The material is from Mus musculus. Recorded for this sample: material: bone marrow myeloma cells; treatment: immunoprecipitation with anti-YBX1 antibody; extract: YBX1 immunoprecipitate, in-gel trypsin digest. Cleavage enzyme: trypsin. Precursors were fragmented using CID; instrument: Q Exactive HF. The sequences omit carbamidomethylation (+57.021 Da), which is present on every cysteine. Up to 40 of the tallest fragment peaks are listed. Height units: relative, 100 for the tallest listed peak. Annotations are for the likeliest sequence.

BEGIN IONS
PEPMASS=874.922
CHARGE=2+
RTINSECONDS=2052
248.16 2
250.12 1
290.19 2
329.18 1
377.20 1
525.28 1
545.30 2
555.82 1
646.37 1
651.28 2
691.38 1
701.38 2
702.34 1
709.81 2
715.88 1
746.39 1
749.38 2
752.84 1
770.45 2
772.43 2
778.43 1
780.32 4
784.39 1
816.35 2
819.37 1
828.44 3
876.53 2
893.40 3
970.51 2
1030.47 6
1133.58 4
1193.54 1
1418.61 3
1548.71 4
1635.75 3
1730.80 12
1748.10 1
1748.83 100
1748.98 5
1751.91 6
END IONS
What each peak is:
y2+: 248.16
y3+: 377.20
y5+: 651.28
b6-NH3+: 702.34
y11-NH3++: 709.81
y6+: 780.32
y7+: 893.40
y8+: 1030.47
y9+: 1193.54
y11-NH3+: 1418.61
y12+: 1548.71
y13+: 1635.75
p+: 1748.83
Ranked matches:
1. LSIQNYHLECNETK: confident
Monoisotopic mass: 1747.8199 Da | From protein: Spectrin beta chain, non-erythrocytic 1 (Sptbn1, Q62261) | Taxon: Mus musculus | Neutral mass: 1747.829 Da | Termini: one end was not made by the enzyme | Stretches of unproven order: I3-N5, C10-N11, T13-K14